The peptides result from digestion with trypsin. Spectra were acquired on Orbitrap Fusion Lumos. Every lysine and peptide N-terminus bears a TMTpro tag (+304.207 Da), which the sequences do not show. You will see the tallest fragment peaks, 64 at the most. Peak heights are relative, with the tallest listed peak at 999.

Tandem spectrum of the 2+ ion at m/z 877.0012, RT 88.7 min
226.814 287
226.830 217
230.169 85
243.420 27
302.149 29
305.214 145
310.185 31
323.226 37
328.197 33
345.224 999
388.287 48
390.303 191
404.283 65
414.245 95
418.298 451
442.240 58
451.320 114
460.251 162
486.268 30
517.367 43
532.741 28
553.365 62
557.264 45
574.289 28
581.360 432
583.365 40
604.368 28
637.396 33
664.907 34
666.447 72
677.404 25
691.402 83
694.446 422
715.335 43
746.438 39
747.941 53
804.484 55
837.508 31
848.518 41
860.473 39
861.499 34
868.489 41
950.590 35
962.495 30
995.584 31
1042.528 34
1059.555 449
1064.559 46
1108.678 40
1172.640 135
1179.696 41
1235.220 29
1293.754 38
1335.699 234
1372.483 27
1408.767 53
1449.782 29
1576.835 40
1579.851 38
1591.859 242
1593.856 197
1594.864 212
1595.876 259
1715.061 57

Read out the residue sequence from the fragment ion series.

The precursor m/z of 877.0012 at charge 2+ translates to a neutral mass of 1751.988 Da.

y series, C-terminal residue first, counted from water plus a proton (19.018):
y ion 345.224: +326.206 = a gap of unknown composition
y ion 460.251: +115.027 = maybe D
y ion 574.289: +114.038 = N
y ion 962.495: +388.206 = a gap of unknown composition
y ion 1059.555: +97.060 = P
y ion 1172.640: +113.085 = L/I
y ion 1335.699: +163.059 = Y
Difference between MH+ and the last y ion: 417.30 = L/I with the terminal +304.21

Series: b; read from: N-terminus; start: a proton (1.007):
b1 418.298: +417.291 = L/I with the terminal +304.21
b2 581.360: +163.062 = Y
b3 694.446: +113.086 = L/I
b5 848.518: +154.072 = a gap that may be G + P (this step gives no order)
b6 995.584: +147.066 = F
b7 1108.678: +113.094 = L/I
b8 1179.696: +71.018 = A
b9 1293.754: +114.058 = N
b10 1408.767: +115.013 = maybe D
From: last b ion; to: whole peptide (MH+ - H2O); difference: 326.22 = a gap of unknown composition

The complement of y 962.495 lies 57.01 from b 848.518: G

These steps get as far as LYLPGFLAN[115.013 Da][326.206 Da], leaving the gaps open. Any L could be I.

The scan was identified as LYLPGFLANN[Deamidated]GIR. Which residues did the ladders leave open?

115.013: N[Deamidated], 115.027 by calculation
326.206: GIR, 326.207 by calculation
The peptide's calculated mass is 1751.989 Da.

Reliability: almost certain, 99%
Annotated peaks:
int. PGF: 302.15
intact tag: 305.21
y3-NH3: 328.20
y3: 345.22
a1: 390.30
b1: 418.30
y4-H2O: 442.24
y4: 460.25
int. PGFLA: 486.27
a2: 553.37
y5-NH3: 557.26
y5: 574.29
b2: 581.36
a3: 666.45
b3: 694.45
b5: 848.52
parent-NH3^2: 868.49
y9: 962.50
b6: 995.58
y10-NH3: 1042.53
y10: 1059.56
b7: 1108.68
y11: 1172.64
b8: 1179.70
b9: 1293.75
y12: 1335.70
b10: 1408.77